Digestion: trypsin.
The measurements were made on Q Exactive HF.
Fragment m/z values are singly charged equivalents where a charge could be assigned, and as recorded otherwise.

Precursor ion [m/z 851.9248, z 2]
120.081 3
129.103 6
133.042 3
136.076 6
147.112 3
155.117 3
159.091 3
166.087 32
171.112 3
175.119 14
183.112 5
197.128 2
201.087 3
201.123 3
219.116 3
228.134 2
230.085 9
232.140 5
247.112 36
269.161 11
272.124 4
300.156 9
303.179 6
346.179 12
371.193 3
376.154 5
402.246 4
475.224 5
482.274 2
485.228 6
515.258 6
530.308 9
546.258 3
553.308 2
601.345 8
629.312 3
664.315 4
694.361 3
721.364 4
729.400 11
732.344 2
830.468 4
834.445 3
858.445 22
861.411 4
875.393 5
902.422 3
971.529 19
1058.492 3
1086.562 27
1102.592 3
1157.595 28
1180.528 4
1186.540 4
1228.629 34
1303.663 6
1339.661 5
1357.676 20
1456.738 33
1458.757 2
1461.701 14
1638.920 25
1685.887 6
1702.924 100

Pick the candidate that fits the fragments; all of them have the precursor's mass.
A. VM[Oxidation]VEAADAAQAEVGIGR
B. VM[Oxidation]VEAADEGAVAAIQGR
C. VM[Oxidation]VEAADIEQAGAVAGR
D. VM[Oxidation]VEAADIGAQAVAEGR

Choice C (VM[Oxidation]VEAADIEQAGAVAGR). Ion matches (b and y): 13 for A, 12 for B, 18 for C and 14 for D.

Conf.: 99%
What each peak is:
171.112 → int AV
175.119 → y1
183.112 → b2-CH4SO
201.087 → int EA
219.116 → a2
228.134 → int GAV
232.140 → y2
247.112 → b2
272.124 → int EAA
300.156 → int VEA
303.179 → y3
346.179 → b3
371.193 → int IEQ
376.154 → int M[Oxidation]VE
402.246 → y4
475.224 → b4
530.308 → y6
546.258 → b5
601.345 → y7
729.400 → y8
858.445 → y9
971.529 → y10
1086.562 → y11
1157.595 → y12
1228.629 → y13
1339.661 → y14-H2O
1357.676 → y14
1456.738 → y15